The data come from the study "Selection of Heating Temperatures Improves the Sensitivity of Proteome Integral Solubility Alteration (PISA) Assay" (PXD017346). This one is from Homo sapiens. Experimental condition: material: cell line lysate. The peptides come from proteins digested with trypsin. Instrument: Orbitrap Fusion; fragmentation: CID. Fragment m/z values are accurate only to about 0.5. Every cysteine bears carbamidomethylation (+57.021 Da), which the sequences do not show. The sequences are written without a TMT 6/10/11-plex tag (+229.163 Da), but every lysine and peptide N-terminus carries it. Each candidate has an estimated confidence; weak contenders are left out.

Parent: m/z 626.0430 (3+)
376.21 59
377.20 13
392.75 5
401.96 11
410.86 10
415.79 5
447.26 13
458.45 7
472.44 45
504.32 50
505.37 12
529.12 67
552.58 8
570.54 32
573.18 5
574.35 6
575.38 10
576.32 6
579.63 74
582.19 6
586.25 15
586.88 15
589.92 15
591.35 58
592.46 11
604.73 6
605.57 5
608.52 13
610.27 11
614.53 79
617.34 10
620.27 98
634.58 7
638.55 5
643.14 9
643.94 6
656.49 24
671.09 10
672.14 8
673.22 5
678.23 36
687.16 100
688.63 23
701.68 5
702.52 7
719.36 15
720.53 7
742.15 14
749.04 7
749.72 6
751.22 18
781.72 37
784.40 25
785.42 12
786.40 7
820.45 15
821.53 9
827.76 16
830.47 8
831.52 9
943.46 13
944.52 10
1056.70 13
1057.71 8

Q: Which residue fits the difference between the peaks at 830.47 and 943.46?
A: The difference is 112.99, which corresponds to leucine or isoleucine (L/I), residue mass 113.08.

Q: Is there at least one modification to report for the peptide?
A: No modifications to list.

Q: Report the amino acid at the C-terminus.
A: Lysine, K.

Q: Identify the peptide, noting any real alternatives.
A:
#1 VTELSALLTQSQK (99%)

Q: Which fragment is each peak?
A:
- y(1), 376.21
- y(1) iso1, 377.20
- y(5)(2+), 410.86
- b(6)(2+), 415.79
- b(7)(2+), 472.44
- y(2), 504.32
- y(2) iso1, 505.37
- b(8)(2+), 529.12
- b(9)-H2O(2+), 570.54
- y(3)-NH3, 574.35
- b(9)(2+), 579.63
- y(3), 591.35
- y(3) iso1, 592.46
- precursor-H2O(3+), 620.27
- b(11)(2+), 687.16
- y(4), 719.36
- y(4) iso1, 720.53
- b(12)-H2O(2+), 742.15
- b(12)(2+), 751.22
- y(5), 820.45
- y(5) iso1, 821.53
- b(6), 830.47
- b(7), 943.46
- b(8), 1056.70
- b(8) iso1, 1057.71

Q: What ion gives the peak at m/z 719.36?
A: m/z: 719.36 | Ion: y(4) | Description: the last 4 residues (QSQK), charge 1+

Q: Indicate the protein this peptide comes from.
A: Centrosome-associated protein CEP250 (CEP250, Q9BV73), residues 285 to 297.

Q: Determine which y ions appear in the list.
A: y1, y2, y3, y4 and y5.

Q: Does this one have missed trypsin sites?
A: There are none.